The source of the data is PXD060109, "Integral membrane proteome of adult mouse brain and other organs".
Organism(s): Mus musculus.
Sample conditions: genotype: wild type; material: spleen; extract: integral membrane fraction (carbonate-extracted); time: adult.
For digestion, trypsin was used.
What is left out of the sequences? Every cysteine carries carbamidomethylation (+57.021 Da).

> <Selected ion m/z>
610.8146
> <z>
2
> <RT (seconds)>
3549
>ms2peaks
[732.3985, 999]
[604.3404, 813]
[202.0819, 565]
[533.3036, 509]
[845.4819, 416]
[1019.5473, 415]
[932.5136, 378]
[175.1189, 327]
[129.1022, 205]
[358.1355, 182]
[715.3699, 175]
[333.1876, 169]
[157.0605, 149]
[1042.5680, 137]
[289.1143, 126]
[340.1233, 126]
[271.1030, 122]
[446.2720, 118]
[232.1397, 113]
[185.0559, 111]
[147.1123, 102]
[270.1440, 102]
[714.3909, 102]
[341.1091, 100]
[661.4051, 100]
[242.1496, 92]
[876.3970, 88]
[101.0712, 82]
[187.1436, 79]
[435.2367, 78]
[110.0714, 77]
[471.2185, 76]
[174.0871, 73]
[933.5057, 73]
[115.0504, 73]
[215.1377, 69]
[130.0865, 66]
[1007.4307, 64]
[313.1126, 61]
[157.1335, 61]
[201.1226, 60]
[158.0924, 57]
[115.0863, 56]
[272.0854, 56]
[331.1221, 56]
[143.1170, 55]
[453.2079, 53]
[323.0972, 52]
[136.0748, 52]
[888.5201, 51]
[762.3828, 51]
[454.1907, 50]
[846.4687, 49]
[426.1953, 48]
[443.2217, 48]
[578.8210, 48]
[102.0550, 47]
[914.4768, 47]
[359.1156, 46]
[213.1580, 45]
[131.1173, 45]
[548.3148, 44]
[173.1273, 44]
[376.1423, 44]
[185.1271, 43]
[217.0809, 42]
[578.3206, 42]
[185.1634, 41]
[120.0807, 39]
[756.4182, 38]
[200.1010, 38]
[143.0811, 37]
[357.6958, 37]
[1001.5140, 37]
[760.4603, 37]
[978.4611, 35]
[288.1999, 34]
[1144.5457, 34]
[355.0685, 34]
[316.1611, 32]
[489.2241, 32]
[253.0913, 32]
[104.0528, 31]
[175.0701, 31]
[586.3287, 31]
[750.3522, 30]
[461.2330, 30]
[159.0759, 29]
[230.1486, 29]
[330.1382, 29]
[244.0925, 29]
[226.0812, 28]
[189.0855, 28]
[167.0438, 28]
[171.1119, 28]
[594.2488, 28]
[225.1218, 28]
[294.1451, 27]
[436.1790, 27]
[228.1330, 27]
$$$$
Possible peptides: {"SNSSLQASLTGR": "99%"}
Modifications: none
Formula: C48H85N17O20
Theoretical neutral mass: 1219.6157 Da
Precursor mass error: -0.8 ppm
Matched intensity: 67%
Cleavages seen: 10 of 11
Organism: Mus musculus
Residues the ladder does not order: S1-N2
What each peak is: 732.40 (y7) | 604.34 (y6) | 202.08 (b2) | 533.30 (y5) | 845.48 (y8) | 1019.55 (y10) | 932.51 (y9) | 175.12 (y1) | 358.14 (b4-H2O) | 715.37 (y7-NH3) | 333.19 (y3) | 157.06 (int. SS-H2O) | 289.11 (b3) | 271.10 (b3-H2O) | 446.27 (y4) | 232.14 (y2) | 185.06 (b2-NH3) | 714.39 (y7-H2O) | 242.15 (int. LQ) | 101.07 (Q immonium) | 187.14 (int. LT-CO) | 471.22 (b5-H2O) | 174.09 (a2) | 215.14 (int. LT) | 201.12 (int. SL) | 158.09 (y1-NH3) | 272.09 (b3-NH3) | 359.12 (b4-NH3) | 173.13 (int. SL-CO) | 376.14 (b4) | 200.10 (int. QA) | 357.70 (y7-H2O 2+) | 316.16 (y3-NH3) | 175.07 (int. SS) | 586.33 (y6-H2O) | 159.08 (int. AS)